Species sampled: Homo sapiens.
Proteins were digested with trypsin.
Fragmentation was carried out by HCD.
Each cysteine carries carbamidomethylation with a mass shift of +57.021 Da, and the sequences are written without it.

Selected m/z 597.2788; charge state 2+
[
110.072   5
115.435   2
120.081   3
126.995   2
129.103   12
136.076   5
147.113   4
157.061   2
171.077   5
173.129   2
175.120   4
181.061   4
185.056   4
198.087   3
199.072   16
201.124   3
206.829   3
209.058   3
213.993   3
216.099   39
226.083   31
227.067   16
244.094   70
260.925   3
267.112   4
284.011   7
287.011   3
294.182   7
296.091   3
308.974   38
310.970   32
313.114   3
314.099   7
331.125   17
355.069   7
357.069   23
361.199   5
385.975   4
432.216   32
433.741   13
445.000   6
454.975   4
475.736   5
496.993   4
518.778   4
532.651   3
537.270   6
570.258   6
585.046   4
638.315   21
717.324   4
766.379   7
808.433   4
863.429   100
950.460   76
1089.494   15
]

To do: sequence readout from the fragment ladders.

Charge 2+ and m/z 597.2788 put the neutral mass of the precursor at 1192.543 Da.

y-ion ladder, read starting at the C-terminus, from H2O plus a proton (19.018):
y1 147.113: +128.095 = K
y2 294.182: +147.069 = F
y4 537.270: +243.088 = a gap consistent with D + Q, or E + N, or G + W
y5 638.315: +101.045 = T
y6 766.379: +128.064 = Q
y7 863.429: +97.050 = P
y8 950.460: +87.031 = S
Between the last y ion and the whole peptide (MH+): 243.09 = a gap consistent with D + Q, or E + N, or G + W

b-ion ladder, read starting at the N-terminus, from a single proton (1.007):
b2 244.094: +243.087 = a gap consistent with D + Q, or E + N, or G + W
b3 331.125: +87.031 = S

Together the steps give [gap 243.087]SPQT[gap 243.088]FK, with each open stretch written as its mass.

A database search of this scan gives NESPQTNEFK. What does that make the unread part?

NE weighs 243.086, for the gap of 243.087.
NE weighs 243.086, for the gap of 243.088.
Its calculated mass is 1192.536 Da, and the precursor gives 1192.543.

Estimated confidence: 0.99
Fragment annotation: [(120.081, "Imm-F"), (129.103, "y1-H2O"), (147.113, "y1"), (216.099, "a2"), (226.083, "b2-H2O"), (227.067, "b2-NH3"), (244.094, "b2"), (294.182, "y2"), (313.114, "b3-H2O"), (314.099, "b3-NH3"), (331.125, "b3"), (432.216, "y7²⁺"), (475.736, "y8²⁺"), (537.270, "y4"), (638.315, "y5"), (717.324, "PQTNEF internal"), (766.379, "y6"), (863.429, "y7"), (950.460, "y8")]